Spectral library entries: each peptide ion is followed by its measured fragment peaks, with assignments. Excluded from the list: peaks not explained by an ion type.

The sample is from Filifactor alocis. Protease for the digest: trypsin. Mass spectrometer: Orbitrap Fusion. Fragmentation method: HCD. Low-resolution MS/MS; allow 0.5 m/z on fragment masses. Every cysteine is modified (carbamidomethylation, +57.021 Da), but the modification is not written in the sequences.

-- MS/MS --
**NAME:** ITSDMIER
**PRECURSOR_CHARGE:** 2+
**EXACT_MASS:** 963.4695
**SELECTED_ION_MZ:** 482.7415
175.06/117 y1
187.10/389 a2
215.12/184 b2
284.14/206 b3-H2O
286.05/30 y2-H2O
304.08/60 y2
399.20/85 y3-H2O or b4-H2O
548.24/315 y4
663.14/135 y5
732.28/29 y6-H2O
750.24/999 y6
751.31/349 y6 M+1
851.30/793 y7
852.26/260 y7 M+1
How sure: 99%

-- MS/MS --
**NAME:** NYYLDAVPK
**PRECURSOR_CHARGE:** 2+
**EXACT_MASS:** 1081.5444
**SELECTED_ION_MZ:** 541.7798
146.99/113 y1
244.10/730 y2
250.03/999 a2
261.08/74 b2-NH3
278.11/137 b2
343.20/90 y3
414.12/113 y4
424.16/55 b3-NH3
441.12/76 b3
529.29/148 y5
642.33/209 y6
643.29/81 y6 M+1
805.35/467 y7
806.39/244 y7 M+1
822.38/85 b7-NH3
823.41/28 b7-NH3 M+1
968.39/52 y8
How sure: 99%